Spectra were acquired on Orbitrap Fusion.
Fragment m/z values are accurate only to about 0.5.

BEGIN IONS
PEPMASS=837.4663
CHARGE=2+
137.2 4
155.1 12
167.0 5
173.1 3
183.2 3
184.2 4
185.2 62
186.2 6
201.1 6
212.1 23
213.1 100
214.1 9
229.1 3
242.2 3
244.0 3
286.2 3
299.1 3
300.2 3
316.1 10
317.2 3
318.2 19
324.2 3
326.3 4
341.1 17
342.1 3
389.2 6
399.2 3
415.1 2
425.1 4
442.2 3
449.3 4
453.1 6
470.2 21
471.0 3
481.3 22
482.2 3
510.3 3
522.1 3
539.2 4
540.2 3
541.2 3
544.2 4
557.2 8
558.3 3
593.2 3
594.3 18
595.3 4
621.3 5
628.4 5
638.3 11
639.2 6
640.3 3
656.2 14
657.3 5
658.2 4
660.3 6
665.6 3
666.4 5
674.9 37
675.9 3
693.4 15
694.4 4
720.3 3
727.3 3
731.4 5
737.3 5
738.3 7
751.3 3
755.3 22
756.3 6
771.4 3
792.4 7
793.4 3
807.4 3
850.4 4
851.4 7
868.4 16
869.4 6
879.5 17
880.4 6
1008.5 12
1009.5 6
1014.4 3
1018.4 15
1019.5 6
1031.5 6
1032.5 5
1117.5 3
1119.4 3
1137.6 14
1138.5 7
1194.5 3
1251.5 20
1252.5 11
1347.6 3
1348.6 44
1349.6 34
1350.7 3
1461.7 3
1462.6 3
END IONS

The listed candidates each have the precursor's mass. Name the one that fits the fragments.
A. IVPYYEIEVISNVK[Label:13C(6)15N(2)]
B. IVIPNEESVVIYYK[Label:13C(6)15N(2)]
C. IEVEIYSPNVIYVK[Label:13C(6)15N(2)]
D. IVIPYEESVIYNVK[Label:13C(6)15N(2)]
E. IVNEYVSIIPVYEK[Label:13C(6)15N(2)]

Candidate B. The b and y ion matches total 5 for A, 17 for B, 4 for C, 8 for D and 8 for E.

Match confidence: 99%
Peaks accounted for: 213.1 = b2, 185.2 = a2, 1348.6 = y11, 674.9 = y11²⁺, 1349.6 = y11 iso1, 481.3 = y3, 1251.5 = y10, 318.2 = y2, 594.3 = y4, 879.5 = y7, 693.4 = y5, 1137.6 = y9, 1008.5 = y8, 155.1 = y1, 1252.5 = y10 iso1, 638.3 = a6, 1138.5 = y9 iso1, 792.4 = y6, 1009.5 = y8 iso1, 880.4 = y7 iso1, 666.4 = b6, 326.3 = b3, 137.2 = y1-H2O, 694.4 = y5 iso1, 595.3 = y4 iso1, 482.2 = y3 iso1, 793.4 = y6 iso1